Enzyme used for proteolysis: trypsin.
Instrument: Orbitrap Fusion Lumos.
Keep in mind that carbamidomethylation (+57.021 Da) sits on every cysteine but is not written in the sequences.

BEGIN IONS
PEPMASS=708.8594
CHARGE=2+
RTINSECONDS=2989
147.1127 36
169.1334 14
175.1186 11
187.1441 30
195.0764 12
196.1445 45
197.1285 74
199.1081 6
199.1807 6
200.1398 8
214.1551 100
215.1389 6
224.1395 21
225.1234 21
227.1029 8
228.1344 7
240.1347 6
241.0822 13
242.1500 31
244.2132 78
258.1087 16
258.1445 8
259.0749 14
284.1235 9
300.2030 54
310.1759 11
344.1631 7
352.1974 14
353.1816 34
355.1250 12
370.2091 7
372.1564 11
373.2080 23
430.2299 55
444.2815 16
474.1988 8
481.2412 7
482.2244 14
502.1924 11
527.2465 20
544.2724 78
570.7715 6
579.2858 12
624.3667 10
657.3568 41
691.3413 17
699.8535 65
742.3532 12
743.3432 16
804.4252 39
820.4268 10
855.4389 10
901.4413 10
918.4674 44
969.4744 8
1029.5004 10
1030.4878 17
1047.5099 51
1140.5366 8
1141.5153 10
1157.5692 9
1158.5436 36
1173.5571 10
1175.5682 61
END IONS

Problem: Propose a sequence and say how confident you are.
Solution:
  QIQENFINGPEK (prob. 0.99)

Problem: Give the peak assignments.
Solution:
ion	m/z
y1	147.1127
y3	373.2080
y4	430.2299
y5	544.2724
y6	657.3568
y7	804.4252
y8	918.4674
y9	1047.5099
y10	1175.5682
b2	242.1500
b3	370.2091
y2-H2O	258.1445
y5-NH3	527.2465
y8-NH3	901.4413
y9-H2O	1029.5004
y9-NH3	1030.4878
y10-NH3	1158.5436
y10-H2O++	579.2858
b2-H2O	224.1395
b2-NH3	225.1234
b3-H2O	352.1974
b3-NH3	353.1816
b4-H2O	481.2412
b4-NH3	482.2244
b6-H2O	742.3532
b7-H2O	855.4389
b8-H2O	969.4744
a2	214.1551
precursor-H2O++	699.8535
PE-CO internal	199.1081
IN-CO internal	200.1398
PE internal	227.1029
IN internal	228.1344
QE internal	258.1087
GPE internal	284.1235